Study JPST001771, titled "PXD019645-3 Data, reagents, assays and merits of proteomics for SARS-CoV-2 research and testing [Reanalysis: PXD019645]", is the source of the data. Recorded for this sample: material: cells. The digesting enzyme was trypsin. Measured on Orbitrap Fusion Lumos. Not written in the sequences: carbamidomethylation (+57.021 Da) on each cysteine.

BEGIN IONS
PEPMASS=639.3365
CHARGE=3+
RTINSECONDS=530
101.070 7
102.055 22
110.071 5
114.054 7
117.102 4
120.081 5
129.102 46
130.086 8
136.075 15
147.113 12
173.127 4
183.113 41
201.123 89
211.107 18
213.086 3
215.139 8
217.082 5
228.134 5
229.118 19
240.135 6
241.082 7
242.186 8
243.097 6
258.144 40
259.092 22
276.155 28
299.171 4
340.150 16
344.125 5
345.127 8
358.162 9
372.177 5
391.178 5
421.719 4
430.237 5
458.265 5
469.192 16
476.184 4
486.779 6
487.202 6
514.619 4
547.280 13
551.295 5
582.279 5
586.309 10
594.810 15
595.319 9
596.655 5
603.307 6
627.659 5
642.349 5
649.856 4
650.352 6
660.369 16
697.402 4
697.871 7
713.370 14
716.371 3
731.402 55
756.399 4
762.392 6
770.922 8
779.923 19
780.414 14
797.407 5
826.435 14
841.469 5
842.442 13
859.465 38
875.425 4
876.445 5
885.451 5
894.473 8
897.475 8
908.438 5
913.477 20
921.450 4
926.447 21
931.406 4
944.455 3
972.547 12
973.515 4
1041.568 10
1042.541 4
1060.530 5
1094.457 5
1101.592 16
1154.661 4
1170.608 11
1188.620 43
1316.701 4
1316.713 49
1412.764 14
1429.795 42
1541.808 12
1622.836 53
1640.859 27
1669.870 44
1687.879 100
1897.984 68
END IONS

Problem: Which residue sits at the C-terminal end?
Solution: Lysine, i.e. K.

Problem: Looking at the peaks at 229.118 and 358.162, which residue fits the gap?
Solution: Measured gap 129.044 versus residue mass 129.043: a match to glutamate (E).

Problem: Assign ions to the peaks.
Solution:
  147.113 y1 +K
  276.155 y2 +E
  391.178 y3 +D
  547.280 y4 +R
  660.369 y5 +I
  731.402 y6 +A
  859.465 y7 +Q
  430.237 y7(2+)
  972.547 y8 +L
  486.779 y8(2+)
  1101.592 y9 +E
  551.295 y9(2+)
  1188.620 y10 +S
  594.810 y10(2+)
  1316.713 y11 +K
  1429.795 y12 +L
  779.923 y13(2+) +E
  1687.879 y14 +E
  229.118 b2 +EV
  358.162 b3 +E
  487.202 b4 +E
  944.455 b8
  1640.859 b14
  885.451 b15(2+) +E
  129.102 y1-H2O
  130.086 y1-NH3
  258.144 y2-H2O
  642.349 y5-H2O
  842.442 y7-NH3
  421.719 y7-NH3(2+)
  1170.608 y10-H2O
  586.309 y10-NH3(2+)
  649.856 y11-H2O(2+)
  650.352 y11-NH3(2+)
  1412.764 y12-NH3
  1541.808 y13-NH3
  770.922 y13-H2O(2+)
  1669.870 y14-H2O
  211.107 b2-H2O
  340.150 b3-H2O
  469.192 b4-H2O
  582.279 b5-H2O
  797.407 b7-H2O
  926.447 b8-H2O
  1622.836 b14-H2O
  876.445 b15-H2O(2+)
  102.055 a1
  201.123 a2
  217.082 SE internal
  241.082 EE-H2O internal
  242.186 LK internal
  259.092 EE internal
  372.177 EEL internal
  101.070 imm Q

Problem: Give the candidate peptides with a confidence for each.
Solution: EVEELKSELQAIRDEK
Estimated confidence: 0.99

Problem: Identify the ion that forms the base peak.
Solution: The signal at m/z 1687.879 is annotated y14: the last 14 residues (EELKSELQAIRDEK), charge 1+.

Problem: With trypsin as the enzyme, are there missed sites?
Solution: It contains 2, located after K6 and R13.

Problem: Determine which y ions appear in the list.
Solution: y1, y2, y3, y4, y5, y6, y7, y8, y9, y10, y11, y12, y13 and y14.